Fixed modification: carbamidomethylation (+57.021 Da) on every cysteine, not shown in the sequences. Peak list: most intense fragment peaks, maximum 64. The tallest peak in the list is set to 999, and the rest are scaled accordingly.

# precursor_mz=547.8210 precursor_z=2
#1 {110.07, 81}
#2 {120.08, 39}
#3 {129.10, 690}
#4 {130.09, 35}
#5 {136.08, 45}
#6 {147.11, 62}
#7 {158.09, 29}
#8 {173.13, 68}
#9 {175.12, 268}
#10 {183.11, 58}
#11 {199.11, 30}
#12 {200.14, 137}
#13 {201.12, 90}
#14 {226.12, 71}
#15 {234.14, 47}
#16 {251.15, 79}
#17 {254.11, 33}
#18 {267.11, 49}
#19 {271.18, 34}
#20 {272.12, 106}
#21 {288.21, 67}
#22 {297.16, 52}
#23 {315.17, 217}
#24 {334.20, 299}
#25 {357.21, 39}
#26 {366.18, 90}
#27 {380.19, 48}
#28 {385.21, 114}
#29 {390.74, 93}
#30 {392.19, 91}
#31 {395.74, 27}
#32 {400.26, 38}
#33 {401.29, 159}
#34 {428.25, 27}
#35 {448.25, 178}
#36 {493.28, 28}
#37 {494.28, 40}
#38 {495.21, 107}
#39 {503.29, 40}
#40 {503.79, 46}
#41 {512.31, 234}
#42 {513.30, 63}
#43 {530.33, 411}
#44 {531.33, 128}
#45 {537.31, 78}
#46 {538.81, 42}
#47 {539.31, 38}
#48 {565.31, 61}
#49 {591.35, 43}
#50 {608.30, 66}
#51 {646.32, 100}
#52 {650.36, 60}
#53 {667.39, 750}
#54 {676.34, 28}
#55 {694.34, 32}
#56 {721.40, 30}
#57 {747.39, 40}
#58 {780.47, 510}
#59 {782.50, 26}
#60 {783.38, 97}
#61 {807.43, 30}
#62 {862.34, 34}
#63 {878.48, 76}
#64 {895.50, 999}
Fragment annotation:
y1 175.12
y2 288.21
y3 401.29
y4 530.33
y5 667.39
y5++ 334.20
y6 780.47
y6++ 390.74
y7 895.50
y7++ 448.25
y8++ 512.31
b2 200.14
b3 315.17
b4 428.25
b5 565.31
b7 807.43
y1-NH3 158.09
y2-NH3 271.18
y4-NH3 513.30
y5-NH3 650.36
y7-NH3 878.48
y8-NH3++ 503.79
b2-NH3 183.11
b3-H2O 297.16
b6-H2O 676.34
a4 400.26
a5 537.31
precursor-H2O++ 538.81
precursor-NH3++ 539.31
int. LH 251.15
int. HE 267.11
int. KDL 357.21
int. DLH 366.18
int. LHE 380.19
int. LHEL 493.28
immonium H 110.07
Peptide call: AKDLHELLR [near certain]
Modified residues: none
Elemental formula: C48H83N15O14
Calculated mass: 1093.6244 Da
Precursor mass error: +2.8 ppm
Cleavages seen: 8 of 8
Order taken from the database: none

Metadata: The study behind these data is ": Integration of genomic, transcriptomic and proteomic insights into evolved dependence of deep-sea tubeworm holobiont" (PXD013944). Metaproteomic profiling of the symbiont-bearing trophosome of a methane-seep tubeworm, integrated with symbiont genome and holobiont transcriptome data, to study host-symbiont interdependence. Trophosome tissue from three individuals served as replicates; there are no experimental treatment groups. The sample: organism: Paraescarpia echinospica with endosymbiont; material: trophosome; setting: deep-sea cold seep. Proteolysis was carried out with trypsin. Measurements were performed with LTQ Orbitrap as the instrument.